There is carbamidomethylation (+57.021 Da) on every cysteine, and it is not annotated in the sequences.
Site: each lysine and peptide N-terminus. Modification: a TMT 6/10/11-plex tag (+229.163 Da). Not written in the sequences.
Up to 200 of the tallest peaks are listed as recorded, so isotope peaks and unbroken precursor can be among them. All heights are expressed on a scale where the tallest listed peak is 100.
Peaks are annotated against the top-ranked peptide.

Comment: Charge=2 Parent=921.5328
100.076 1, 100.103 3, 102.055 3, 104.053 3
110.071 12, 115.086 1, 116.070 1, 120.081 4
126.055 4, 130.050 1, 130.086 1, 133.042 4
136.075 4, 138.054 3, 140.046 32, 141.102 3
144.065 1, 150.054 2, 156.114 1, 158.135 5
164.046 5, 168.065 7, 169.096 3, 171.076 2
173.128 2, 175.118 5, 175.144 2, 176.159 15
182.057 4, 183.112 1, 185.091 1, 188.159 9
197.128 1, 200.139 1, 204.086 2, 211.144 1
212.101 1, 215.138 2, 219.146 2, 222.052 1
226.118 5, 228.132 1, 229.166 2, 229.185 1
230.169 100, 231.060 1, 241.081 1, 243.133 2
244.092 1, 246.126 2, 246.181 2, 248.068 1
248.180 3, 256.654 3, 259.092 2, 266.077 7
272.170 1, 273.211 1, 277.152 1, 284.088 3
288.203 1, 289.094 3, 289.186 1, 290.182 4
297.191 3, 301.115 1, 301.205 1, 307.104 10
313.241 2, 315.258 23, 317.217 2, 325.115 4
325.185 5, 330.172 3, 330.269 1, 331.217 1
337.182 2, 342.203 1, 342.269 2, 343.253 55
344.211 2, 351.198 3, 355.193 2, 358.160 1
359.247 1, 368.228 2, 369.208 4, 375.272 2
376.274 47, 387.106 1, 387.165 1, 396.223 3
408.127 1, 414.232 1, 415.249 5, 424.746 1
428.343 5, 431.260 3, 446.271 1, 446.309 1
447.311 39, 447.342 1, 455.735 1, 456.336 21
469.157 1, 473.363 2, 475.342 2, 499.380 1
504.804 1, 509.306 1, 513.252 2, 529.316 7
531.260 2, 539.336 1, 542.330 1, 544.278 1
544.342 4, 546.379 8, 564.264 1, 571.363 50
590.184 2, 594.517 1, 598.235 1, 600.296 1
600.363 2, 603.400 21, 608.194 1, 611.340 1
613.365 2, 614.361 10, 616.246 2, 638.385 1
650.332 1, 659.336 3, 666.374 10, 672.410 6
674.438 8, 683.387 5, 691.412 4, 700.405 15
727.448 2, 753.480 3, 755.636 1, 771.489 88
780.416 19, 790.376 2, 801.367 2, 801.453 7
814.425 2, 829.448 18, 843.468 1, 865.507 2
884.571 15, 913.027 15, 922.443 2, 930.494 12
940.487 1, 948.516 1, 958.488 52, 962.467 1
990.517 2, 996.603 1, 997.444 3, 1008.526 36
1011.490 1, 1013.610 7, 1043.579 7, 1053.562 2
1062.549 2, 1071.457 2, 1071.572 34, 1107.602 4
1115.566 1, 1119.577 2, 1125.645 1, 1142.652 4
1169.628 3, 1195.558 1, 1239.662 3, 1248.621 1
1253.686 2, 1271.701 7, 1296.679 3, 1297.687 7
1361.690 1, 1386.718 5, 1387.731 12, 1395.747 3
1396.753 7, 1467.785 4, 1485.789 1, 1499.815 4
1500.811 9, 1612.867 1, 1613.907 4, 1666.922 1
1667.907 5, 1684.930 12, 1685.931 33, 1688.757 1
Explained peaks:
| m/z | ion |
|---|---|
| 376.27 | y1 +K |
| 447.31 | y2 +A |
| 546.38 | y3 +V |
| 603.40 | y4 +G |
| 674.44 | y5 +A |
| 771.49 | y6 +P |
| 884.57 | y7 +L |
| 1013.61 | y8 +E |
| 1142.65 | y9 +E |
| 1271.70 | y10 +E |
| 1386.72 | y11 +D |
| 1499.82 | y12 +I |
| 343.25 | b1 +L |
| 456.34 | b2 +I |
| 571.36 | b3 +D |
| 700.41 | b4 +E |
| 829.45 | b5 +E |
| 958.49 | b6 +E |
| 1071.57 | b7 +L |
| 1239.66 | b9 +PA |
| 1296.68 | b10 +G |
| 1395.75 | b11 +V |
| 359.25 | y1-NH3 |
| 1253.69 | y10-H2O |
| 940.49 | b6-H2O |
| 1053.56 | b7-H2O |
| 315.26 | a1 |
| 428.34 | a2 |
| 672.41 | a4 |
| 801.45 | a5 |
| 930.49 | a6 |
| 1043.58 | a7 |
| 141.10 | internal-PA-CO |
| 169.10 | internal-PA |
| 211.14 | internal-LP |
| 215.14 | internal-EL-CO |
| 226.12 | internal-PAG |
| 228.13 | internal-AGV |
| 241.08 | internal-EE-H2O |
| 243.13 | internal-EL |
| 259.09 | internal-EE |
| 325.19 | internal-PAGV |
| 358.16 | internal-IDE |
| 396.22 | internal-PAGVA |
| 102.06 | immonium E |
| 230.17 | tag ion |
Sequence: LIDEEELPAGVAK
ID confidence: secure, 99%
Close rivals: none in contention
Formula: C77[13C]8H142N16[15N]2O26
Monoisotopic mass: 1841.0552 Da
Matched intensity: 57%
Bonds covered: 12 of 12
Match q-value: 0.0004
Organism: Nematostella vectensis
Order not fixed by the main ion series: none

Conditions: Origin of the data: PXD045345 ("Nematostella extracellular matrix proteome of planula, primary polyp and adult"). The sample was sourced from Nematostella vectensis. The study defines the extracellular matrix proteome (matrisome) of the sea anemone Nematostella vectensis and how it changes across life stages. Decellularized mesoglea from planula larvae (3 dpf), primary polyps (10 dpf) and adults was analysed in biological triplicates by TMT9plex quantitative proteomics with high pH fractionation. Recorded for this sample: material: decellularized mesoglea (extracellular matrix). The proteins were cleaved with trypsin. Spectrometer: Q Exactive.